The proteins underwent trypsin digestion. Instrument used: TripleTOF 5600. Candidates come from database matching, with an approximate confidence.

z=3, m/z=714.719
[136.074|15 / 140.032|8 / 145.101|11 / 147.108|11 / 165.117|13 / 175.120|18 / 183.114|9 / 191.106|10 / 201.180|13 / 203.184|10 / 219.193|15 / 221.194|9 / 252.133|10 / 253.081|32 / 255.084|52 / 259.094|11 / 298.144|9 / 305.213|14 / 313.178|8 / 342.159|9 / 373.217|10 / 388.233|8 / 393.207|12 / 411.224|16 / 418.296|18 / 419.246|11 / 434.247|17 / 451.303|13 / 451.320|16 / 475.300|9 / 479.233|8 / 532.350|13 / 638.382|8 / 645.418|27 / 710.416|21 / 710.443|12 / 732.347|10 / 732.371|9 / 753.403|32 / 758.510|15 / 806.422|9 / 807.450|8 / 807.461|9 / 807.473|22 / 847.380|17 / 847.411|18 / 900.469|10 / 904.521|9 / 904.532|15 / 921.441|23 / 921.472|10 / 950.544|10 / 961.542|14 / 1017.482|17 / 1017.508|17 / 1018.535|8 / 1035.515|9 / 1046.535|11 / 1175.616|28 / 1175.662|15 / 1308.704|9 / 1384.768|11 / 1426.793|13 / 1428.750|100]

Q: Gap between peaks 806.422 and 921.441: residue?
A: Gap of 115.019 observed, consistent with residue mass 115.027 for aspartate (D).

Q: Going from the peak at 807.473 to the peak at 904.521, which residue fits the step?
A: Spacing 97.048 -> proline (P), residue mass 97.053.

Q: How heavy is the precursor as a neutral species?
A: 2141.135 Da, calculated as (m/z − 1.00728) × 3.

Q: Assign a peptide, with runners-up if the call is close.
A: [iTRAQ8plex]-ELSGN[Deamidated]DIFGPPPEIVPR (strong)

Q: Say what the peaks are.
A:
175.120	y1
710.416	y6
807.473	y7
904.521	y8
961.542	y9
434.247	b1
806.422	b5
921.441	b6
1017.508	b7-NH3
305.213	cleaved tag

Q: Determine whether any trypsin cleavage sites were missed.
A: None present.

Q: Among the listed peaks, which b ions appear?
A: b1, b5 and b6.

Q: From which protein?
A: DUF4057 domain-containing protein (Ahy_A10g050278, A0A445B915), residues 166 to 182; it is shared, with other genes numbering 1.

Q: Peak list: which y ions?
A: y1, y6, y7, y8 and y9.